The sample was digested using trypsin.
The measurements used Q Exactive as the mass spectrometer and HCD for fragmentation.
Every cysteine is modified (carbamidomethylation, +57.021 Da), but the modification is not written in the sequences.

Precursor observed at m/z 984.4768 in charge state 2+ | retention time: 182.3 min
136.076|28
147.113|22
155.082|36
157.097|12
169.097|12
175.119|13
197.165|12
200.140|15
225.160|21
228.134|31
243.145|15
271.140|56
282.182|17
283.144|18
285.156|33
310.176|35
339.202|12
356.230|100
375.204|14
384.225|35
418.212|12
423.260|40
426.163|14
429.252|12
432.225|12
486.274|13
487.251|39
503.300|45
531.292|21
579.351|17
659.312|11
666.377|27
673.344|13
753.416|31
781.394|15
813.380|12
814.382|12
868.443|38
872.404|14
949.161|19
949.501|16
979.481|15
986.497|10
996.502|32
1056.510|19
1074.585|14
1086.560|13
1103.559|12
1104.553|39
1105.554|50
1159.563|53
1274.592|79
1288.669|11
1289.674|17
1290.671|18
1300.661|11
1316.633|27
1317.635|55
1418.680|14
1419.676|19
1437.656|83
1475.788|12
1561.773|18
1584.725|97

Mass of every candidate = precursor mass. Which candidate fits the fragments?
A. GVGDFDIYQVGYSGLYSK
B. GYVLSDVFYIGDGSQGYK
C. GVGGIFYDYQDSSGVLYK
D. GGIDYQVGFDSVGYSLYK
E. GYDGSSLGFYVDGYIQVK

Option: C; peptide: GVGGIFYDYQDSSGVLYK.

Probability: 99%
Matched peaks:
147.113  y1
310.176  y2
423.260  y3
579.351  y5
666.377  y6
753.416  y7
868.443  y8
996.502  y9
1159.563  y10
1274.592  y11
1437.656  y12
1584.725  y13
157.097  b2
271.140  b4
384.225  b5
531.292  b6
979.481  y9-NH3
243.145  a4
356.230  a5
503.300  a6
228.134  internal GGI
375.204  internal GGIF
426.163  internal FYD
136.076  imm(Y)